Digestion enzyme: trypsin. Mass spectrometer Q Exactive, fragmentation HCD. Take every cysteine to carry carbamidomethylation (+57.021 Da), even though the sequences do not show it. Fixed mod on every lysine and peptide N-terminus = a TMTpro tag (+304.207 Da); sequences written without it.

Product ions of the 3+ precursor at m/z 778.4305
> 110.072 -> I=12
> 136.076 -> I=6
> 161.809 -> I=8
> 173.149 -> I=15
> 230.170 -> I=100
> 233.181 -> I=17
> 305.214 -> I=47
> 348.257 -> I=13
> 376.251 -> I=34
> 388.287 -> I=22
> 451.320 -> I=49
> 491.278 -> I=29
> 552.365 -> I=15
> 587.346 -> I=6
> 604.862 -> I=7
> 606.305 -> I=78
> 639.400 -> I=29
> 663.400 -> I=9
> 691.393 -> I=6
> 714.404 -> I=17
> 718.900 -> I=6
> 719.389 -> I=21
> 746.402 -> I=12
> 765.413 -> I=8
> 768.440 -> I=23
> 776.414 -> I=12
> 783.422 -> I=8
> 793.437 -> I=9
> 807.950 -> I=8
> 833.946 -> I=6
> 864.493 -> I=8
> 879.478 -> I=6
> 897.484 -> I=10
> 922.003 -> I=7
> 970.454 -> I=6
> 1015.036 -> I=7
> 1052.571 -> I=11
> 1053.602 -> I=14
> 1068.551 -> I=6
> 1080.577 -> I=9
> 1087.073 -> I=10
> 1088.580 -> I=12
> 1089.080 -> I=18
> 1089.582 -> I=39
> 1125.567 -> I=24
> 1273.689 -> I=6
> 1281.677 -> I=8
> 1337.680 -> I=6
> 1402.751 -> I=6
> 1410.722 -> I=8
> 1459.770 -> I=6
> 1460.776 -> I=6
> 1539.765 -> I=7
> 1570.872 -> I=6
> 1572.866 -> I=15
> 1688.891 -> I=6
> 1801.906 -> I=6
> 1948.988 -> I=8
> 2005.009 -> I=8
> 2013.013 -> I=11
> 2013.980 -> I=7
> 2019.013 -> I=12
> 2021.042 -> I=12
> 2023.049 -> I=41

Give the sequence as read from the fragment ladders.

The precursor at m/z 778.4305, charge 3+, has a neutral mass of 2332.270 Da.

y ladder as read from the C-terminus, with water plus a proton (19.018) as the base:
y1 451.320: +432.302 = K(+304.21)
y2 552.365: +101.045 = T
y3 639.400: +87.035 = S
y4 768.440: +129.040 = E
y5 897.484: +129.044 = E
y7 1068.551: +171.067 = possibly G + N (order not shown)
y8 1125.567: +57.016 = G
Last y -> MH+ (whole peptide): 1207.71 = unidentified residues

b series, N-terminal residue first, counted from a proton (1.007):
b1 376.251: +375.244 = A with the terminal +304.21
b2 491.278: +115.027 = D
b3 606.305: +115.027 = D
b4 719.389: +113.084 = L/I
b5 776.414: +57.025 = G

Joining the ladders at b 776.414 and y 1125.567: 432.30 = K(+304.21)

What the steps support is ADDLGKG[gap 171.067]EESTK; they leave the rest open. L is written for L/I.

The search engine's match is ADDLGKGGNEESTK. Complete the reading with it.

GN accounts for the 171.067 gap (calc. 171.064).
Calculated mass 2332.269 Da; observed 2332.270 Da.

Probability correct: 99%
Fragment assignments: b3 at 606.305 | y1 at 451.320 | cleaved tag at 305.214 | b1 at 376.251 | y3 at 639.400 | b2 at 491.278 | y8 at 1125.567 | y4 at 768.440 | b4 at 719.389 | y2 at 552.365 | a1 at 348.257 | b5 at 776.414 | y5 at 897.484 | b10²⁺ at 783.422 | y10²⁺ at 807.950 | y11²⁺ at 864.493 | y12²⁺ at 922.003 | b6²⁺ at 604.862 | a4 at 691.393 | y7 at 1068.551 | y5-H2O at 879.478 | b9²⁺ at 718.900